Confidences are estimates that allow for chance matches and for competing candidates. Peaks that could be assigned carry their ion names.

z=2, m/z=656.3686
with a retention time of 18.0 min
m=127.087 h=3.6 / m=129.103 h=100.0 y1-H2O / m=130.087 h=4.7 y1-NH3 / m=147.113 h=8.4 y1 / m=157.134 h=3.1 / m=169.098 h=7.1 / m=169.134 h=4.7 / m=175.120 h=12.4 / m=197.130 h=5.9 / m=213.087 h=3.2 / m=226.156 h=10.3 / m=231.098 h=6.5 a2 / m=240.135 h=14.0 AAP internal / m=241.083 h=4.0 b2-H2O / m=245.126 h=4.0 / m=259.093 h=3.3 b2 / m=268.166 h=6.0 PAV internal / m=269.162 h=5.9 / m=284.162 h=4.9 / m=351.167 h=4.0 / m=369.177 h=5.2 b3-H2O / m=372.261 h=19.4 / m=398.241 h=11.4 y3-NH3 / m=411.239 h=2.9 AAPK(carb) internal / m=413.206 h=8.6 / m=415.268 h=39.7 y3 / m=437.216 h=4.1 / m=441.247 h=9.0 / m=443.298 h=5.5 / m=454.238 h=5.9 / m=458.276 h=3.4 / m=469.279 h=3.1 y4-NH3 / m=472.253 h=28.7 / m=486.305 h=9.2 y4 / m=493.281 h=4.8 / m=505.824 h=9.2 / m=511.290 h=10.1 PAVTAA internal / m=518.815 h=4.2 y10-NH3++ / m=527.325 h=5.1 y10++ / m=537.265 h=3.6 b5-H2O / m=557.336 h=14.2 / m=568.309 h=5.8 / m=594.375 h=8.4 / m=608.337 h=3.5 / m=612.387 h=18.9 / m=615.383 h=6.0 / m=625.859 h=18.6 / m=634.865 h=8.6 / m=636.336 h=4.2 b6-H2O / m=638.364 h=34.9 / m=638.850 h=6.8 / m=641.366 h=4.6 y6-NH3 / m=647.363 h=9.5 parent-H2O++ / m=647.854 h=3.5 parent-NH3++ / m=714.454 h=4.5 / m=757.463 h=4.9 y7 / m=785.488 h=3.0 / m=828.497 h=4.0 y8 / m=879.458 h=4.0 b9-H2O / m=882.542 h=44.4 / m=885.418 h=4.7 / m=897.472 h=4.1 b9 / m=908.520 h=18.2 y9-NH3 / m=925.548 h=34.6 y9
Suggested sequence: EEKPAVTAAPK(carb)K
P(correct): 90%
Alternative assignments: none
PTMs: carbamylation on K11; Calculated mass: 1310.7194 Da; Share of listed intensity explained: 49%; Backbone bonds with an ion: 7 of 11; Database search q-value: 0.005; Protein: Alpha-crystallin B chain (CRYAB, P02511)

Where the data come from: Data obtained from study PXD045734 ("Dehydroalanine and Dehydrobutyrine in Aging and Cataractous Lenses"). The specimen is from Homo sapiens. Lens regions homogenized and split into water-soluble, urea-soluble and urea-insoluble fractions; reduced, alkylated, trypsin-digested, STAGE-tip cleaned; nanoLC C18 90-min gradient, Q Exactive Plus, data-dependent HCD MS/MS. The sample: material: lens fiber cells; extract: urea-insoluble fraction. Digestion was done with trypsin. Fragmentation technique: HCD.